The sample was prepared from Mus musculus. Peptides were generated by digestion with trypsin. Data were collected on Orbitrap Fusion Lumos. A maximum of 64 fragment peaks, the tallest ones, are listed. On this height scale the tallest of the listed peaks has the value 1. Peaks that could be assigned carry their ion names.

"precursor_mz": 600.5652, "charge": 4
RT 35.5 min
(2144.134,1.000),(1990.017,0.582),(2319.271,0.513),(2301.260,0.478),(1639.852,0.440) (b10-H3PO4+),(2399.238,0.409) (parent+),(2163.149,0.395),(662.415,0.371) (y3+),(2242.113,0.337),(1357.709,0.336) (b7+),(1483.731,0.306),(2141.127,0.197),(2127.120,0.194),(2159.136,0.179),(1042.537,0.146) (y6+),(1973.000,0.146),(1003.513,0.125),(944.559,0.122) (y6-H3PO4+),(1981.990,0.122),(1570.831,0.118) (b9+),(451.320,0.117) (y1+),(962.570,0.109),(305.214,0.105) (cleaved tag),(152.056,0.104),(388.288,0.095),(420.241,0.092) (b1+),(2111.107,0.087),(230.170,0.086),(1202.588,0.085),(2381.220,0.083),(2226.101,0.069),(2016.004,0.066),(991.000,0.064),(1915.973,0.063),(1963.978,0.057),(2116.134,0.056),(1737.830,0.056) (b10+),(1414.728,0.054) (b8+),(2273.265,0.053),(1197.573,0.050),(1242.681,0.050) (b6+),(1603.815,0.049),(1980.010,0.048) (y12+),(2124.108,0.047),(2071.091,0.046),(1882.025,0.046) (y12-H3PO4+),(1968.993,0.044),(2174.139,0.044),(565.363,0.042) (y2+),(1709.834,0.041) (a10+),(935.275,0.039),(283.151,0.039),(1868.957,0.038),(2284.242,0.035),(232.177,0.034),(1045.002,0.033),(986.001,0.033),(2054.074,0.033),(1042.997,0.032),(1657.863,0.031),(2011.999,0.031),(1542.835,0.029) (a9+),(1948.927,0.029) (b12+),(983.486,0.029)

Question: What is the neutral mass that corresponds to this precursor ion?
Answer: In daltons, 2398.232, from (m/z − 1.00728) × 4.

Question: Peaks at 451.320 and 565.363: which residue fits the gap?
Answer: The spacing comes out at 114.043. That corresponds to asparagine (N), residue mass 114.043.

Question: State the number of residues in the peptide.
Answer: Its length is 13 residues.

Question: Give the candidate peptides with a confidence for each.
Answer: (+304.21)-DSSSEK(+304.21)DGRS(+79.97)PNK(+304.21)
Probability correct: 0.99